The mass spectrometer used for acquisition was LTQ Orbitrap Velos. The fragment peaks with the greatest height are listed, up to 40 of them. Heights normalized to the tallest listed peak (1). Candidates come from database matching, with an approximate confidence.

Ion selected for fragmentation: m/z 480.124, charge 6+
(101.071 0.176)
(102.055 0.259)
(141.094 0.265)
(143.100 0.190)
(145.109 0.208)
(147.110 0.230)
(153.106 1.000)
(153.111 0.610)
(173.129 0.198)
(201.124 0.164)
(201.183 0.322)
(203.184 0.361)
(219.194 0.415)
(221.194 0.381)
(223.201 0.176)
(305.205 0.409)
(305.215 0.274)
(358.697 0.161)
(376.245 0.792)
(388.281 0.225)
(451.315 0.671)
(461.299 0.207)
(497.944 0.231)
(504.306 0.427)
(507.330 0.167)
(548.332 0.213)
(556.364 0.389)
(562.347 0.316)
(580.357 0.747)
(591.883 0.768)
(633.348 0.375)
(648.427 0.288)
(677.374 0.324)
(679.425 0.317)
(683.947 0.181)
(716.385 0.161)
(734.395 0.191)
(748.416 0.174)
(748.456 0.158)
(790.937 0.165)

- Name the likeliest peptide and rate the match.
  (+304.21)-AQETVDK(+304.21)EAIAK(+304.21)VEK(+304.21) (0.99)

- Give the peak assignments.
  101.071 -> immonium Q | 102.055 -> immonium E | 173.129 -> internal-TV-28 | 201.124 -> internal-TV | 305.215 -> intact tag | 376.245 -> b1 | 451.315 -> y1 | 504.306 -> b2 | 548.332 -> internal-DK(+304.21) | 556.364 -> y4^2 | 562.347 -> y2-18 | 580.357 -> y2 | 591.883 -> y5^2 | 633.348 -> b3 | 648.427 -> y6^2 | 677.374 -> internal-DK(+304.21)E | 679.425 -> y3 | 683.947 -> y7^2 | 716.385 -> b4-18 | 734.395 -> b4 | 748.416 -> internal-DK(+304.21)EA | 748.456 -> internal-TVDK(+304.21) | 790.937 -> b9^2